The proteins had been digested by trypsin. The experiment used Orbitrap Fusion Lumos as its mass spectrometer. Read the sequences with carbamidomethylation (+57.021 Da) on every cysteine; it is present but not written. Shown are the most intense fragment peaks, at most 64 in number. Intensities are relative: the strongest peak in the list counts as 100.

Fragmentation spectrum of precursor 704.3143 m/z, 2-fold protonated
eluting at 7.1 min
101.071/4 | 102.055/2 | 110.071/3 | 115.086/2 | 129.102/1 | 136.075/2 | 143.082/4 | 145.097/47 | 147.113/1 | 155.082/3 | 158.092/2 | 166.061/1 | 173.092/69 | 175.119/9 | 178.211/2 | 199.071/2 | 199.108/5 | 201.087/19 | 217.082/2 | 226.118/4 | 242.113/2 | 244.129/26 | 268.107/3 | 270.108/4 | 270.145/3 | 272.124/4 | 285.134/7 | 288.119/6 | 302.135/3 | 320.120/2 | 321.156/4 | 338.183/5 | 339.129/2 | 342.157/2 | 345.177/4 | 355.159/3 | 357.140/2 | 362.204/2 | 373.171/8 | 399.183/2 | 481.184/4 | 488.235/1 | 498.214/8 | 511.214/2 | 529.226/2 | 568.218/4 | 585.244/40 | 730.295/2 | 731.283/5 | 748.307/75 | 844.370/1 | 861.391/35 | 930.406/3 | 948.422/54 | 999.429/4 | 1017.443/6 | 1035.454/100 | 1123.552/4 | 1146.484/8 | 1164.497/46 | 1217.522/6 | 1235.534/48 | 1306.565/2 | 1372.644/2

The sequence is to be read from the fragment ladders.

From precursor m/z 704.3143 and charge 2+, the neutral mass comes to 1406.614 Da.

We read the y series from the C-terminus, starting from water plus a proton (19.018):
y1 175.119: +156.101 = R
y2 338.183: +163.064 = Y
y3 498.214: +160.031 = C(+57.02)
y4 585.244: +87.030 = S
y5 748.307: +163.063 = Y
y6 861.391: +113.084 = L/I
y7 948.422: +87.031 = S
y8 1035.454: +87.032 = S
y9 1164.497: +129.043 = E
y10 1235.534: +71.037 = A
y11 1306.565: +71.031 = A
MH+ minus the last y ion: 101.06 = T

From the N-terminus, the b series, with one proton (1.007) as its origin:
b2 173.092: +172.085 = possibly A + T
b3 244.129: +71.037 = A
b4 373.171: +129.042 = E

It matches TAAESSLYSCYR, which is 1406.614 Da by calculation. Caveat: nothing in these steps tells L from I.

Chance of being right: 99%
Peak annotations: y1 +R 175.119, y2 +Y 338.183, y3 +C 498.214, y4 +S 585.244, y5 +Y 748.307, y6 +L 861.391, y7 +S 948.422, y8 +S 1035.454, y9 +E 1164.497, y10 +A 1235.534, y11 +A 1306.565, b2 +TA 173.092, b3 +A 244.129, b4 +E 373.171, y1-NH3 158.092, y2-NH3 321.156, y3-NH3 481.184, y4-NH3 568.218, y5-H2O 730.295, y5-NH3 731.283, y6-NH3 844.370, y7-H2O 930.406, y8-H2O 1017.443, y9-H2O 1146.484, y10-H2O 1217.522, b2-H2O 155.082, b3-H2O 226.118, b4-H2O 355.159, b6-H2O 529.226, a2 145.097, a4 345.177, AA-CO internal 115.086, AA internal 143.082, ES-H2O internal 199.071, AE internal 201.087, ES internal 217.082, AES-H2O internal 270.108, AAE internal 272.124, AES internal 288.119, E immonium 102.055, Y immonium 136.075